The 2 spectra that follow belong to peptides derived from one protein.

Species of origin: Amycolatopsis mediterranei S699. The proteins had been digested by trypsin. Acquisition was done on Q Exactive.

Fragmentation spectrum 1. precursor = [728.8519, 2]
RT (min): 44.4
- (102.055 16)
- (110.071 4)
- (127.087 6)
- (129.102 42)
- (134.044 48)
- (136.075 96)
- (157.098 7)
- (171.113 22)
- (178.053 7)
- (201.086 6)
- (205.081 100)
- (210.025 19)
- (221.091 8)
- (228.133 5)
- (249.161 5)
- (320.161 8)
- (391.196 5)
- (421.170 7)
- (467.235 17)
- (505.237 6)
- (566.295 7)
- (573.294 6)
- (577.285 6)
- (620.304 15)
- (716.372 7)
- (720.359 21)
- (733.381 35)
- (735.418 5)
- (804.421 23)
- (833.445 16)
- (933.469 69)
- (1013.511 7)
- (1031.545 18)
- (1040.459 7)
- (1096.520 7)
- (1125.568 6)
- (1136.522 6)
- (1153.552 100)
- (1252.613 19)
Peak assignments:
134.04: y1
205.08: y2
620.30: b5
733.38: b6
804.42: b7
933.47: b8
467.24: b8^2
1096.52: b9
1153.55: b10
577.29: b10^2
1252.61: b11
716.37: b6-NH3
1136.52: b10-NH3
129.10: int(GV-CO)
157.10: int(GV)
171.11: int(VA)
201.09: int(AE)
221.09: int(YG)
228.13: int(GVA)
320.16: int(YGV)
391.20: int(YGVA)
421.17: int(EQY)
102.06: imm E
136.08: imm Y
Plausible peptides:
1. KAEQYIAEYGVAD, probability 0.99

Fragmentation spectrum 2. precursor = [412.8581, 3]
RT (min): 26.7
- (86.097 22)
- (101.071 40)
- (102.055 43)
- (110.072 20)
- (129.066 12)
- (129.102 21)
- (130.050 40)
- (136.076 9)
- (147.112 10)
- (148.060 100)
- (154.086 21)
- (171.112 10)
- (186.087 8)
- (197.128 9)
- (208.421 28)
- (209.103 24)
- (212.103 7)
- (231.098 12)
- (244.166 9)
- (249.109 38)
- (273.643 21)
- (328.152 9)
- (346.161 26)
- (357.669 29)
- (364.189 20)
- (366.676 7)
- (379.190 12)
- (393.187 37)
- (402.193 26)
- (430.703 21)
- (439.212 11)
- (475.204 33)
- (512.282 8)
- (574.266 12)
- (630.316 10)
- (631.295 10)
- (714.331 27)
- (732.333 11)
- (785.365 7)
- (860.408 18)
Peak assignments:
148.06: y1
249.11: y2
209.10: b2
346.16: b3
475.20: b4
574.27: b5
631.30: b6
732.33: b7
366.68: b7^2
402.19: b8^2
860.41: b9
430.70: b9^2
130.05: y1-H2O
231.10: y2-H2O
328.15: b3-H2O
714.33: b7-H2O
357.67: b7-H2O^2
785.37: b8-H2O
393.19: b8-H2O^2
129.07: int(AG)
186.09: int(GQ)
101.07: imm Q
102.06: imm E
110.07: imm H
Plausible peptides:
1. AHHEVGTAGQTE, probability 0.99

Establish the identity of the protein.
Glutamine synthetase (RAM_06235, A0A9R0NSC7).

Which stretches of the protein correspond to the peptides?
KAEQYIAEYGVAD (113-125), AHHEVGTAGQTE (212-223).

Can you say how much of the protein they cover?
Coverage = 25/474 residues = 5%.